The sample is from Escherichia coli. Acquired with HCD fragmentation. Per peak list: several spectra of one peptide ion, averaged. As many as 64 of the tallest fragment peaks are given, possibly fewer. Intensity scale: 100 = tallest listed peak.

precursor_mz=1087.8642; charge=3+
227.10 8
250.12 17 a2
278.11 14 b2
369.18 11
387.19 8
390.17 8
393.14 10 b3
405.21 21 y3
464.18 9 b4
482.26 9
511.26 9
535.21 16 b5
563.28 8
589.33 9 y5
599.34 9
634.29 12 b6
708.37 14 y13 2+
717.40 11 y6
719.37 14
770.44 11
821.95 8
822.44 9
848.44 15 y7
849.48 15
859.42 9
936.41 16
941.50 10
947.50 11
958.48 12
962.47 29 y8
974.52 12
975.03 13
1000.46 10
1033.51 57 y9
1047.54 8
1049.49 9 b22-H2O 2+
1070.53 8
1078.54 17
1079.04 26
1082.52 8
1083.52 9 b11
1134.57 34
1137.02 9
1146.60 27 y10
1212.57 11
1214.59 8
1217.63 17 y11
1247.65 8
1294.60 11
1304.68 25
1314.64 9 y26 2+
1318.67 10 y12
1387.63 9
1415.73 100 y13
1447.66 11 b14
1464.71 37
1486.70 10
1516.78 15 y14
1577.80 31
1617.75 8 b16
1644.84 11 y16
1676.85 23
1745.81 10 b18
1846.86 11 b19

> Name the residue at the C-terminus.
The residue is arginine (R).

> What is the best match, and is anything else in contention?
NYDAAVLAAGHC(cam)GFGLGATPTAIANMQAITER
Chance of being right: 0.99
Alternatives: none found

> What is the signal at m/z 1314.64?
The annotation at m/z 1314.64 is y26 2+, which stands for the last 26 residues (LAAGHCGFGLGATPTAIANMQAITER), charge 2+.

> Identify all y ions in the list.
y3, y5, y6, y7, y8, y9, y10, y11, y12, y13, y14, y16 and y26.

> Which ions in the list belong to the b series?
b2, b3, b4, b5, b6, b11, b14, b16, b18 and b19.